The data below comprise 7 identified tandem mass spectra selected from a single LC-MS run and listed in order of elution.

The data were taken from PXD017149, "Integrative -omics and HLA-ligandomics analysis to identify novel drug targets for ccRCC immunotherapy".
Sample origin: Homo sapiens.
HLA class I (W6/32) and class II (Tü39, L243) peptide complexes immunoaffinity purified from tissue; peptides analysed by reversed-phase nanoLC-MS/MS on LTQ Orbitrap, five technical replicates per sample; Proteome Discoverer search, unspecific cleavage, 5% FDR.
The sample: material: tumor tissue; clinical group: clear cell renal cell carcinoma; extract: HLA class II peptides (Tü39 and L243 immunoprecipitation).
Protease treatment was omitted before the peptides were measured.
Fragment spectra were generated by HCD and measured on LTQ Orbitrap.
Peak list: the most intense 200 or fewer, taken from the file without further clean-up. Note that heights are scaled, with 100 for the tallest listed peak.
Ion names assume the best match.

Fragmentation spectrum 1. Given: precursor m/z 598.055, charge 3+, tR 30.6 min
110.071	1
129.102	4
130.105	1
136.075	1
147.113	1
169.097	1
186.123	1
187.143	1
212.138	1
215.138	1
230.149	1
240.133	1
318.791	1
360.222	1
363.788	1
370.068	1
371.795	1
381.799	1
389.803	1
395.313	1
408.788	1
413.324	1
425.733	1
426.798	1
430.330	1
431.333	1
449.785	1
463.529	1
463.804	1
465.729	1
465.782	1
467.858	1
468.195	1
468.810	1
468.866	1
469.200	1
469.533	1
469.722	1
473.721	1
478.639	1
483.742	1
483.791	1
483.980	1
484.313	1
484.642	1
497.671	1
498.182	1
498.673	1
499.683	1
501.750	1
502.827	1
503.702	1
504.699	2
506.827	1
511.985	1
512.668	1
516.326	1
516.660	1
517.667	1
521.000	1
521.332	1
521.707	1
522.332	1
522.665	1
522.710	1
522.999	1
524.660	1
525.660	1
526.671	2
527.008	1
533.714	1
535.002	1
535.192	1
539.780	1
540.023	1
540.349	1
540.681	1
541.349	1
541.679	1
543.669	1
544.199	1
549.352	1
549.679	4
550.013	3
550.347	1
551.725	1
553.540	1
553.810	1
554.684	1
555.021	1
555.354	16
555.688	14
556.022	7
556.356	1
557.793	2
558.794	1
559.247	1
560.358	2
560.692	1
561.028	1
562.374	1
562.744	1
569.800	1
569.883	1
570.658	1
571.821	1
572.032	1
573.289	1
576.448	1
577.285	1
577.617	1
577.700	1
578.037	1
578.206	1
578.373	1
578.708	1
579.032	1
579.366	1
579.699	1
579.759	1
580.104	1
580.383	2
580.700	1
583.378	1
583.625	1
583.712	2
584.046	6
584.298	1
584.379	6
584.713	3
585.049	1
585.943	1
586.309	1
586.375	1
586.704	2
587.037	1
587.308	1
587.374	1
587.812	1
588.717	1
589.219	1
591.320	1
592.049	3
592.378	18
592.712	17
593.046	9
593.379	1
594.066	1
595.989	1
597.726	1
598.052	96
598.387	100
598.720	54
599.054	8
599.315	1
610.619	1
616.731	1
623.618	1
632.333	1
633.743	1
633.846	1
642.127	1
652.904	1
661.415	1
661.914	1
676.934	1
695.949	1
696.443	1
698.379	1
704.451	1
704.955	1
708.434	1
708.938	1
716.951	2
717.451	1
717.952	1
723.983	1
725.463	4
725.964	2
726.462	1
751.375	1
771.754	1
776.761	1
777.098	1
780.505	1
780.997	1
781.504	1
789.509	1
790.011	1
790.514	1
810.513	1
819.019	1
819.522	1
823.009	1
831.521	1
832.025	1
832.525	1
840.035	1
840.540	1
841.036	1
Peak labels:
| m/z | ion |
|---|---|
| 147.113 | y1 +K |
| 360.222 | y4 +GGV |
| 516.326 | y5 +R |
| 506.827 | y9 2+ |
| 676.934 | y12 2+ +AIR |
| 725.463 | y13 2+ +P |
| 483.980 | y13 3+ |
| 789.509 | y14 2+ +K |
| 840.035 | y15 2+ +T |
| 560.358 | y15 3+ |
| 215.138 | b2 +IT |
| 780.505 | b7 |
| 468.810 | b8 2+ +R |
| 129.102 | y1-H2O |
| 716.951 | y13-NH3 2+ |
| 780.997 | y14-NH3 2+ |
| 831.521 | y15-NH3 2+ |
| 187.143 | a2 |
| 592.049 | precursor-H2O 3+ |
| 592.378 | precursor-NH3 3+ |
| 598.052 | precursor 3+ |
| 130.105 | y1-H2O 13C |
| 484.313 | y13 3+ 13C |
| 560.692 | y15 3+ 13C |
| 561.028 | y15 3+ 13C2 |
| 592.712 | precursor-NH3 3+ 13C |
| 593.046 | precursor-NH3 3+ 13C2 |
| 593.379 | precursor-NH3 3+ 13C3 |
| 598.387 | precursor 3+ 13C |
| 598.720 | precursor 3+ 13C2 |
| 599.054 | precursor 3+ 13C3 |
| 717.451 | y13-NH3 2+ 13C |
| 717.952 | y13-NH3 2+ 13C2 |
| 725.964 | y13 2+ 13C |
| 726.462 | y13 2+ 13C2 |
| 781.504 | y14-NH3 2+ 13C |
| 790.011 | y14 2+ 13C |
| 790.514 | y14 2+ 13C2 |
| 832.025 | y15-NH3 2+ 13C |
| 832.525 | y15-NH3 2+ 13C2 |
| 840.540 | y15 2+ 13C |
| 841.036 | y15 2+ 13C2 |
Suggested sequence: ITKPAIRRLARRGGVK
Estimated confidence: highly likely

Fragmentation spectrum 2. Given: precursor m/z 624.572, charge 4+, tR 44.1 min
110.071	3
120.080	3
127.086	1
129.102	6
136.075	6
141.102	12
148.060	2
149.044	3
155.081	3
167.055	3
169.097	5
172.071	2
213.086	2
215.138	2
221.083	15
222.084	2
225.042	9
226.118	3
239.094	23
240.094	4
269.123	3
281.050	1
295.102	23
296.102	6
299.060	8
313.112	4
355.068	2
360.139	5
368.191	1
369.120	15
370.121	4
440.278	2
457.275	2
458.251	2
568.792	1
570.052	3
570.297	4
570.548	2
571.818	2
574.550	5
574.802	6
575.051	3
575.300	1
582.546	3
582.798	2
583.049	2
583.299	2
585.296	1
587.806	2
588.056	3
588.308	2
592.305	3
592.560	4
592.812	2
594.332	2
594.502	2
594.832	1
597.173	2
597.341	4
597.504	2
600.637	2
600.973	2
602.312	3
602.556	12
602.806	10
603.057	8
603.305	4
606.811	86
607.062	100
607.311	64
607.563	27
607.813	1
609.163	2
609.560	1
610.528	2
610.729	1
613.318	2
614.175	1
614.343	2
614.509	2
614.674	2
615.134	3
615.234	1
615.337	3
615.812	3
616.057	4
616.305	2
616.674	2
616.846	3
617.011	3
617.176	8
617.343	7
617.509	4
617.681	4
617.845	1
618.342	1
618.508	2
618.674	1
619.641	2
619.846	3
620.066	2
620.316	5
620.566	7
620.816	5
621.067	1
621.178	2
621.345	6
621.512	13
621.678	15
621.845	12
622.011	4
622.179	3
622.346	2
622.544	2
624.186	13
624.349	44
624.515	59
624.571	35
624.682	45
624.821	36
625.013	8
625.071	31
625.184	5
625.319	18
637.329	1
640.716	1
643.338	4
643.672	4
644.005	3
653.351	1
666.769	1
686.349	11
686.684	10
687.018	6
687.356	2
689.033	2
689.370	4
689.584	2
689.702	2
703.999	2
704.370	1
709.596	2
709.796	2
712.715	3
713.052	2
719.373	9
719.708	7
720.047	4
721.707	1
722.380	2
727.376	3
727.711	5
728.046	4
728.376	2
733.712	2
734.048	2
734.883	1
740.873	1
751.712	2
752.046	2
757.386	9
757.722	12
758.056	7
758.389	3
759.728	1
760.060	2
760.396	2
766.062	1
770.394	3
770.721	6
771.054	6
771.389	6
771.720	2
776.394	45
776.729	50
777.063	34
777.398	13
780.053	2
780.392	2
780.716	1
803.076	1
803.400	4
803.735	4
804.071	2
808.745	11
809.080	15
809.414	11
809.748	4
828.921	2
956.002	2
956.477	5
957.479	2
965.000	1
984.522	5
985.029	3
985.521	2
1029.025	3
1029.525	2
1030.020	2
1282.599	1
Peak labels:
| m/z | ion |
|---|---|
| 148.060 | y1 +E |
| 360.139 | y3 +PD |
| 956.477 | y9 |
| 1282.599 | y11 +YY |
| 740.873 | y13 2+ +VV |
| 600.637 | y15 3+ +YR |
| 643.338 | y16 3+ +K |
| 1029.025 | y17 2+ +E |
| 686.349 | y17 3+ |
| 719.373 | y18 3+ +V |
| 757.386 | y19 3+ +N |
| 776.394 | y20 3+ +G |
| 582.546 | y20 4+ |
| 808.745 | y21 3+ +P |
| 606.811 | y21 4+ |
| 169.097 | b2 +AP |
| 226.118 | b3 +G |
| 770.394 | b13 2+ |
| 712.715 | b19 3+ |
| 141.102 | a2 |
| 620.066 | precursor-H2O 4+ |
| 620.316 | precursor-NH3 4+ |
| 624.571 | precursor 4+ |
| 269.123 | internal PGN |
| 368.191 | internal PGNV |
| 597.341 | internal PTRGGK |
| 136.075 | Y immonium |
| 582.798 | y20 4+ 13C |
| 583.049 | y20 4+ 13C2 |
| 583.299 | y20 4+ 13C3 |
| 600.973 | y15 3+ 13C |
| 607.062 | y21 4+ 13C |
| 607.311 | y21 4+ 13C2 |
| 607.563 | y21 4+ 13C3 |
| 620.566 | precursor-NH3 4+ 13C |
| 620.816 | precursor-NH3 4+ 13C2 |
| 621.067 | precursor-NH3 4+ 13C3 |
| 624.821 | precursor 4+ 13C |
| 625.071 | precursor 4+ 13C2 |
| 625.319 | precursor 4+ 13C3 |
| 643.672 | y16 3+ 13C |
| 644.005 | y16 3+ 13C2 |
| 686.684 | y17 3+ 13C |
| 687.018 | y17 3+ 13C2 |
| 687.356 | y17 3+ 13C3 |
| 713.052 | b19 3+ 13C |
| 719.708 | y18 3+ 13C |
| 720.047 | y18 3+ 13C2 |
| 757.722 | y19 3+ 13C |
| 758.056 | y19 3+ 13C2 |
| 758.389 | y19 3+ 13C3 |
| 776.729 | y20 3+ 13C |
| 777.063 | y20 3+ 13C2 |
| 777.398 | y20 3+ 13C3 |
| 809.080 | y21 3+ 13C |
| 809.414 | y21 3+ 13C2 |
| 809.748 | y21 3+ 13C3 |
| 957.479 | y9 13C |
| 1029.525 | y17 2+ 13C |
| 1030.020 | y17 2+ 13C2 |
Suggested sequence: APGNVEKYRVVYYPTRGGKPDE
Estimated confidence: highly likely

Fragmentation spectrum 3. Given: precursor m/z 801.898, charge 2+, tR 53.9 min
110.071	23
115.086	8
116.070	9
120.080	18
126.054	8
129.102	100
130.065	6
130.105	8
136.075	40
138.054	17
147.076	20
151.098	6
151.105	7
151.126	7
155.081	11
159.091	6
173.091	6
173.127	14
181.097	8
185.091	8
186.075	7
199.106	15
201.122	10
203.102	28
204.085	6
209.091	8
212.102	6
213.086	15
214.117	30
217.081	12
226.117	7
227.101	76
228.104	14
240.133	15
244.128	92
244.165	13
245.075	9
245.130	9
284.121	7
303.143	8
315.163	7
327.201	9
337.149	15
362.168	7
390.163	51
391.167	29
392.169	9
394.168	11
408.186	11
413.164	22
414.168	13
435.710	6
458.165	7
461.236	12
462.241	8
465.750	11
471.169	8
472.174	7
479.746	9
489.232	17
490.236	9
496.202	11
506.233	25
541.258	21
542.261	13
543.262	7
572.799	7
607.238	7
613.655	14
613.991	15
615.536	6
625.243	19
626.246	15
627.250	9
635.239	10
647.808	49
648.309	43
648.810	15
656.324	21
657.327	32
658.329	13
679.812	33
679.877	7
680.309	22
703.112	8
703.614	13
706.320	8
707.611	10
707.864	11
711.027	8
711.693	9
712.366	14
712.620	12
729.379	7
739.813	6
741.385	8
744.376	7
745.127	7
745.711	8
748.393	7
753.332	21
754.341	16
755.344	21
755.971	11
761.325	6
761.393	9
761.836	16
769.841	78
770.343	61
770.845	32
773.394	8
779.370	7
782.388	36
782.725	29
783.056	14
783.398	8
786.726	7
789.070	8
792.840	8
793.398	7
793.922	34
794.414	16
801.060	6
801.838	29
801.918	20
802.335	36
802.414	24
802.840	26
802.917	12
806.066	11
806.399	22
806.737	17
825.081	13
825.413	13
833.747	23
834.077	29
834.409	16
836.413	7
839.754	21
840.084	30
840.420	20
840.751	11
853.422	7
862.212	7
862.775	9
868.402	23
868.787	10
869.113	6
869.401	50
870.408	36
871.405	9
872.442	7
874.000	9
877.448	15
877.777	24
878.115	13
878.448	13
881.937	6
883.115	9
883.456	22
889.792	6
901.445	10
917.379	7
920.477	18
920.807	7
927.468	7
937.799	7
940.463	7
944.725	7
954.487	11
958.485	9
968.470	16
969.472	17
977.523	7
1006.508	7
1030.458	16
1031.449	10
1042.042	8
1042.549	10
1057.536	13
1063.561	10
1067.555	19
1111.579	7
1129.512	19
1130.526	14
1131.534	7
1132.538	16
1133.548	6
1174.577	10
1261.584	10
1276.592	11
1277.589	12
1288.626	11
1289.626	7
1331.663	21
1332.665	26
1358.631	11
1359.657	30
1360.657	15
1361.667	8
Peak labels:
| m/z | ion |
|---|---|
| 147.076 | y1 +Q |
| 244.128 | y2 +P |
| 315.163 | y3 +A |
| 1030.458 | y9 |
| 1129.512 | y10 +V |
| 1276.592 | y11 +F |
| 214.117 | b2 +VN |
| 327.201 | b3 +I |
| 1174.577 | b10 |
| 1288.626 | b11 +N |
| 1359.657 | b12 +A |
| 226.117 | y2-H2O |
| 227.101 | y2-NH3 |
| 1331.663 | a12 |
| 120.080 | F immonium |
| 228.104 | y2-NH3 13C |
| 245.130 | y2 13C |
| 1277.589 | y11 13C |
| 1289.626 | b11 13C |
| 1332.665 | a12 13C |
| 1360.657 | b12 13C |
| 1361.667 | b12 13C2 |
Suggested sequence: VNIFVTDRNDNAPQ
Estimated confidence: almost certain
Probably co-isolated: DEPEYVPDPDAEKP/2 at m/z 800.85, with y1 116.070, y2 244.165, b2 245.075, b4 471.169, y6 656.324, y8 868.402, y10 1130.526

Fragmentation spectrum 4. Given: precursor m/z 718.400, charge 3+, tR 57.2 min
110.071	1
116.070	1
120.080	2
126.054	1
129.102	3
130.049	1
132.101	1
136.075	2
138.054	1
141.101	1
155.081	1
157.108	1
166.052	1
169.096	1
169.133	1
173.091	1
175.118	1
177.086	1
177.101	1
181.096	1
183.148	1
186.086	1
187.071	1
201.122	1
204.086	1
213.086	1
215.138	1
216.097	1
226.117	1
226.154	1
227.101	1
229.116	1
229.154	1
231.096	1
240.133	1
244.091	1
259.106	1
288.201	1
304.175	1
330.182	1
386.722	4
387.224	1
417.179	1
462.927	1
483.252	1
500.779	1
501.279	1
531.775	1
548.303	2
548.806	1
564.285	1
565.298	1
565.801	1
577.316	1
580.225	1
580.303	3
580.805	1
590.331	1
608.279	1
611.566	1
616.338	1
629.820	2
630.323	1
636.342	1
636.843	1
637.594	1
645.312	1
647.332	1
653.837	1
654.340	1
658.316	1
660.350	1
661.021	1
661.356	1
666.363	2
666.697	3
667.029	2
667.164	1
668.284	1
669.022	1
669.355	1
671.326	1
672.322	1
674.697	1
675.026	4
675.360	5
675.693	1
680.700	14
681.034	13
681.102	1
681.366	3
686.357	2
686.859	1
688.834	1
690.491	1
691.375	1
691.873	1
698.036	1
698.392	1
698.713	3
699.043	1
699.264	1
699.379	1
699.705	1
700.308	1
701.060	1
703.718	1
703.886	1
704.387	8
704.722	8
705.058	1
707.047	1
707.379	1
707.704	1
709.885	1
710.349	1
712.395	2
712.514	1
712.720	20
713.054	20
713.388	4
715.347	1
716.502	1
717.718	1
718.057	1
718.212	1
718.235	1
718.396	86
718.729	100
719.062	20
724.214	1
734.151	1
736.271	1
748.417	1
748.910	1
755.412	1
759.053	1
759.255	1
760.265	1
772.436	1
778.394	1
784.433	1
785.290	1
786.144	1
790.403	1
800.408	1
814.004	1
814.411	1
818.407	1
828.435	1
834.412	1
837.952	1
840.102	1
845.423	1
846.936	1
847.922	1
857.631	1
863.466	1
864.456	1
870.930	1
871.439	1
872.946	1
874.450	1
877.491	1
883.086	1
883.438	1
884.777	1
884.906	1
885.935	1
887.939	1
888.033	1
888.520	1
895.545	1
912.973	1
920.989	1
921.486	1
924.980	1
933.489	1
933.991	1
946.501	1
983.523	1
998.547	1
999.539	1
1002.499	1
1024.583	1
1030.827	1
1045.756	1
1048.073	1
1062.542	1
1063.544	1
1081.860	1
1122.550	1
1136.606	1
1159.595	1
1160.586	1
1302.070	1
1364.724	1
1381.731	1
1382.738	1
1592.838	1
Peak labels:
| m/z | ion |
|---|---|
| 132.101 | y1 +L |
| 288.201 | y2 +R |
| 616.338 | y5 +AQE |
| 772.436 | y6 +R |
| 386.722 | y6 2+ |
| 500.779 | y8 2+ +LD |
| 565.298 | y9 2+ +E |
| 629.820 | y10 2+ +E |
| 920.989 | y15 2+ |
| 666.363 | y16 3+ +R |
| 157.108 | b2 2+ +RR |
| 895.545 | b7 |
| 1024.583 | b8 +E |
| 577.316 | b9 2+ +E |
| 1381.731 | b11 +LD |
| 691.375 | b11 2+ |
| 933.489 | b15 2+ |
| 755.412 | y6-NH3 |
| 983.523 | y8-NH3 |
| 1136.606 | b9-NH3 |
| 924.980 | b15-NH3 2+ |
| 712.395 | precursor-H2O 3+ |
| 712.720 | precursor-NH3 3+ |
| 718.396 | precursor 3+ |
| 387.224 | y6 2+ 13C |
| 501.279 | y8 2+ 13C |
| 565.801 | y9 2+ 13C |
| 630.323 | y10 2+ 13C |
| 666.697 | y16 3+ 13C |
| 667.029 | y16 3+ 13C2 |
| 691.873 | b11 2+ 13C |
| 713.054 | precursor-NH3 3+ 13C |
| 713.388 | precursor-NH3 3+ 13C2 |
| 718.729 | precursor 3+ 13C |
| 719.062 | precursor 3+ 13C2 |
| 921.486 | y15 2+ 13C |
| 933.991 | b15 2+ 13C |
| 1382.738 | b11 13C |
Suggested sequence: RRIQLVEEELDRAQERL
Estimated confidence: almost certain

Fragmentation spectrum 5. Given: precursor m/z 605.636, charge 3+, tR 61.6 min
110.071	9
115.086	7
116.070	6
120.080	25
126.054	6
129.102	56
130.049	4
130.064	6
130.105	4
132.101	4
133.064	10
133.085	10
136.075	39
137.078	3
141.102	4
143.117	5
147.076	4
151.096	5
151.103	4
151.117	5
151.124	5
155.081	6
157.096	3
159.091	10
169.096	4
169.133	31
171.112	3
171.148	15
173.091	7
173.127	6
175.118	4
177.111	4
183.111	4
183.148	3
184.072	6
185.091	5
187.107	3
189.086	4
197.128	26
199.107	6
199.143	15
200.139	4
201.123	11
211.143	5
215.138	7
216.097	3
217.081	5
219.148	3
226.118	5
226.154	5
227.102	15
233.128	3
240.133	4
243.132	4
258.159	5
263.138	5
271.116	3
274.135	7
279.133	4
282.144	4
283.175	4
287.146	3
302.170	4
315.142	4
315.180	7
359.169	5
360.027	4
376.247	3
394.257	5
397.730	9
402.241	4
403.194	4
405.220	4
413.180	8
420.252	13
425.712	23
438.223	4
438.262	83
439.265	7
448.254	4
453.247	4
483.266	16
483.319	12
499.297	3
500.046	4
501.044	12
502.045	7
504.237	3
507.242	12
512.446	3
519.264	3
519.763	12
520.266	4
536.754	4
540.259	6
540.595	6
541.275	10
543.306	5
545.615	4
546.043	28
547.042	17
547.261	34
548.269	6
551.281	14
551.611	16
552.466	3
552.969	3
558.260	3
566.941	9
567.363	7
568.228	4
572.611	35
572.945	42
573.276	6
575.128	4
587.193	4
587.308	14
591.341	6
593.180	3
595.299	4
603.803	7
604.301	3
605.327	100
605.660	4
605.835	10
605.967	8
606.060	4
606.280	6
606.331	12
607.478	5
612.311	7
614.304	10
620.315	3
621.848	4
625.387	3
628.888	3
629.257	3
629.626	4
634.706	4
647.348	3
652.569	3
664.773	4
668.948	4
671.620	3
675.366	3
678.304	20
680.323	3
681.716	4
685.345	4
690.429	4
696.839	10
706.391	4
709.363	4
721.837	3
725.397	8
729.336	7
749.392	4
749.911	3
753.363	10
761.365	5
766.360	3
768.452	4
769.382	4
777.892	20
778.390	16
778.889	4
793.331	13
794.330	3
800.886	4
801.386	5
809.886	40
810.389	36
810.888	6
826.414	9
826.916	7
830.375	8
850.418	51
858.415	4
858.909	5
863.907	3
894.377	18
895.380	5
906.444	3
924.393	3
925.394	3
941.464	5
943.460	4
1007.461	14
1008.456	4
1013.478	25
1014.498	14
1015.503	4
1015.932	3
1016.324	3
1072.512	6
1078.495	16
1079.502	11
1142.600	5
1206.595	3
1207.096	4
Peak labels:
| m/z | ion |
|---|---|
| 175.118 | y1 +R |
| 547.261 | y4 +PQM(ox) |
| 274.135 | y4 2+ |
| 678.304 | y5 +M |
| 793.331 | y6 +D |
| 894.377 | y7 +T |
| 1007.461 | y8 +L |
| 504.237 | y8 2+ |
| 1078.495 | y9 +A |
| 1206.595 | y10 +K |
| 603.803 | y10 2+ |
| 696.839 | y11 2+ +W |
| 761.365 | y12 2+ +E |
| 809.886 | y13 2+ +P |
| 540.259 | y13 3+ |
| 858.415 | y14 2+ +P |
| 572.611 | y14 3+ |
| 197.128 | b2 +VP |
| 483.266 | y4-CH4SO |
| 614.304 | y5-CH4SO |
| 729.336 | y6-CH4SO |
| 830.375 | y7-CH4SO |
| 943.460 | y8-CH4SO |
| 1014.498 | y9-CH4SO |
| 1142.600 | y10-CH4SO |
| 777.892 | y13-CH4SO 2+ |
| 800.886 | y13-H2O 2+ |
| 826.414 | y14-CH4SO 2+ |
| 169.133 | a2 |
| 413.180 | internal PEW |
| 541.275 | internal PEWK |
| 612.311 | internal PEWKA |
| 709.363 | internal PPEWKA |
| 725.397 | internal PEWKAL |
| 159.091 | W immonium |
| 540.595 | y13 3+ 13C |
| 548.269 | y4 13C |
| 572.945 | y14 3+ 13C |
| 573.276 | y14 3+ 13C2 |
| 604.301 | y10 2+ 13C |
| 778.390 | y13-CH4SO 2+ 13C |
| 778.889 | y13-CH4SO 2+ 13C2 |
| 794.330 | y6 13C |
| 801.386 | y13-H2O 2+ 13C |
| 810.389 | y13 2+ 13C |
| 810.888 | y13 2+ 13C2 |
| 826.916 | y14-CH4SO 2+ 13C |
| 895.380 | y7 13C |
| 1015.503 | y9-CH4SO 13C |
| 1079.502 | y9 13C |
Suggested sequence: VPPEWKALTDMPQM(ox)R
Estimated confidence: almost certain

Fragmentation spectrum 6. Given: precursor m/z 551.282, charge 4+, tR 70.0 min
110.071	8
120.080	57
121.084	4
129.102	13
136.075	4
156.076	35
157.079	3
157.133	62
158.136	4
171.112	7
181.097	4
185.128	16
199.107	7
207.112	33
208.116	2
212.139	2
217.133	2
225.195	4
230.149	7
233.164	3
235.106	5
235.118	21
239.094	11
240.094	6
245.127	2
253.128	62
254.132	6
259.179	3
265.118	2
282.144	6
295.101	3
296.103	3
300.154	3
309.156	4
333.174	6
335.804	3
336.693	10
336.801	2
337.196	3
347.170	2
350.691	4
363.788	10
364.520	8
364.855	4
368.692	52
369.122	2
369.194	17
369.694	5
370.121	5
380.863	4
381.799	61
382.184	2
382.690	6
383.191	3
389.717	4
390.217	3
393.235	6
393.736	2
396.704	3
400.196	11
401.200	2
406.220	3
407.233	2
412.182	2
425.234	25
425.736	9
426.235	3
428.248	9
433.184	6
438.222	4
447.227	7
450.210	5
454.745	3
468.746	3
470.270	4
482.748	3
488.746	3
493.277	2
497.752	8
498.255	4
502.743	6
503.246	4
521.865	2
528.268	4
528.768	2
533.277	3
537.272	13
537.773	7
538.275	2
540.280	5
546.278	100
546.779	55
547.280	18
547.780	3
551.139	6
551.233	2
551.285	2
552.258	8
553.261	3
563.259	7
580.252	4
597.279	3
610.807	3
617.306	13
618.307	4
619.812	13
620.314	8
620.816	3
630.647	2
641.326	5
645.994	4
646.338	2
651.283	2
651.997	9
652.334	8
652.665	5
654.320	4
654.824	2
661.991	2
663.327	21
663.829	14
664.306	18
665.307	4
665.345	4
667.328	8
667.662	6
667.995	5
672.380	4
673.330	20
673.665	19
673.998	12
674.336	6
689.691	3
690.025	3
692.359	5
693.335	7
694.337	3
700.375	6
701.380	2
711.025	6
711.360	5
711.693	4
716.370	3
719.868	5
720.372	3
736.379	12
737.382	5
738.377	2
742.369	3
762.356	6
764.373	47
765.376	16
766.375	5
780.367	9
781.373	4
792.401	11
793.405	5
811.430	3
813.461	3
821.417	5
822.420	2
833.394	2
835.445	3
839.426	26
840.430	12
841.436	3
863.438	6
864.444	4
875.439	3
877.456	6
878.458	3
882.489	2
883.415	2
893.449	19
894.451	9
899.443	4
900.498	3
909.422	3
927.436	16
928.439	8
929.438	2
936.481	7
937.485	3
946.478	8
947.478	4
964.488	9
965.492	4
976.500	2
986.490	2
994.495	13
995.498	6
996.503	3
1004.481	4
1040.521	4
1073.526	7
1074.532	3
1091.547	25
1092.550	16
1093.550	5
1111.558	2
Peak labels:
| m/z | ion |
|---|---|
| 156.076 | y1 +H |
| 253.128 | y2 +P |
| 400.196 | y3 +F |
| 563.259 | y4 +Y |
| 664.306 | y5 +T |
| 792.401 | y6 +K |
| 396.704 | y6 2+ |
| 893.449 | y7 +T |
| 447.227 | y7 2+ |
| 994.495 | y8 +T |
| 497.752 | y8 2+ |
| 1091.547 | y9 +P |
| 546.278 | y9 2+ |
| 364.520 | y9 3+ |
| 619.812 | y10 2+ +F |
| 663.327 | y11 2+ +S |
| 719.868 | y12 2+ +L |
| 673.330 | y16 3+ |
| 711.025 | y17 3+ +L |
| 185.128 | b2 +AL |
| 470.270 | b4 +ER |
| 617.306 | b5 +M(ox) |
| 309.156 | b5 2+ |
| 764.373 | b6 +F |
| 382.690 | b6 2+ |
| 877.456 | b7 +L |
| 964.488 | b8 +S |
| 482.748 | b8 2+ |
| 1111.558 | b9 +F |
| 235.118 | y2-H2O |
| 382.184 | y3-H2O |
| 875.439 | y7-H2O |
| 438.222 | y7-H2O 2+ |
| 488.746 | y8-H2O 2+ |
| 537.272 | y9-H2O 2+ |
| 610.807 | y10-H2O 2+ |
| 654.320 | y11-H2O 2+ |
| 300.154 | b5-H2O 2+ |
| 700.375 | b6-CH4SO |
| 813.461 | b7-CH4SO |
| 946.478 | b8-H2O |
| 157.133 | a2 |
| 736.379 | a6 |
| 171.112 | internal PT-CO |
| 181.097 | internal PT-H2O |
| 199.107 | internal PT |
| 207.112 | internal SF-CO |
| 212.139 | internal TK-H2O |
| 217.133 | internal FP-CO |
| 230.149 | internal TK |
| 235.106 | internal SF |
| 245.127 | internal FP |
| 265.118 | internal TY |
| 412.182 | internal TYF |
| 428.248 | internal PTTK |
| 433.184 | internal ERM(ox) |
| 540.280 | internal KTYF |
| 580.252 | internal ERM(ox)F |
| 692.359 | internal PTTKTY |
| 110.071 | H immonium |
| 120.080 | F immonium |
| 136.075 | Y immonium |
| 121.084 | F immonium 13C |
| 157.079 | y1 13C |
| 158.136 | a2 13C |
| 208.116 | internal SF-CO 13C |
| 254.132 | y2 13C |
| 364.855 | y9 3+ 13C |
| 383.191 | b6 2+ 13C |
| 401.200 | y3 13C |
| 498.255 | y8 2+ 13C |
| 537.773 | y9-H2O 2+ 13C |
| 538.275 | y9-H2O 2+ 13C2 |
| 546.779 | y9 2+ 13C |
| 547.280 | y9 2+ 13C2 |
| 547.780 | y9 2+ 13C3 |
| 618.307 | b5 13C |
| 620.314 | y10 2+ 13C |
| 620.816 | y10 2+ 13C2 |
| 654.824 | y11-H2O 2+ 13C |
| 663.829 | y11 2+ 13C |
| 665.307 | y5 13C |
| 673.665 | y16 3+ 13C |
| 673.998 | y16 3+ 13C2 |
| 674.336 | y16 3+ 13C3 |
| 701.380 | b6-CH4SO 13C |
| 711.360 | y17 3+ 13C |
| 711.693 | y17 3+ 13C2 |
| 720.372 | y12 2+ 13C |
| 737.382 | a6 13C |
| 765.376 | b6 13C |
| 766.375 | b6 13C2 |
| 793.405 | y6 13C |
| 878.458 | b7 13C |
| 894.451 | y7 13C |
| 947.478 | b8-H2O 13C |
| 965.492 | b8 13C |
| 995.498 | y8 13C |
| 996.503 | y8 13C2 |
| 1092.550 | y9 13C |
| 1093.550 | y9 13C2 |
Suggested sequence: ALERM(ox)FLSFPTTKTYFPH
Estimated confidence: almost certain

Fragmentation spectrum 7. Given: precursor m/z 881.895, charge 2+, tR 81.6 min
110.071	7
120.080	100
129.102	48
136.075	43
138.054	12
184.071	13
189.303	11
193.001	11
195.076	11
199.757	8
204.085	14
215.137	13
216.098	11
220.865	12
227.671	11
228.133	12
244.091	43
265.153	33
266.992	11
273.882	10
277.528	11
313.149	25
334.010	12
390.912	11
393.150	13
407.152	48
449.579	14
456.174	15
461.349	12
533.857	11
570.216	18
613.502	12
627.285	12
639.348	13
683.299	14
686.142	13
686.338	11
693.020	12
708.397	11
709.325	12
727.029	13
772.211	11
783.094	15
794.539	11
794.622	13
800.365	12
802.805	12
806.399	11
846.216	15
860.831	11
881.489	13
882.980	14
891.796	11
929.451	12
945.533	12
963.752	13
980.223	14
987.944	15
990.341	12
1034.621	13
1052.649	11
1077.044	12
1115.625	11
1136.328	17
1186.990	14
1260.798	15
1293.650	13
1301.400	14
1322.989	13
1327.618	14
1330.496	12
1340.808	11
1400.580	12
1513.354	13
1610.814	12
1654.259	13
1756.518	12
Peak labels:
| m/z | ion |
|---|---|
| 265.153 | y2 +FV |
| 244.091 | b2 +NE |
| 407.152 | b3 +Y |
| 570.216 | b4 +Y |
| 683.299 | b5 +I |
| 216.098 | a2 |
| 456.174 | internal EYY |
| 120.080 | F immonium |
| 136.075 | Y immonium |
Suggested sequence: NEYYIADASEDQVFV
Estimated confidence: highly likely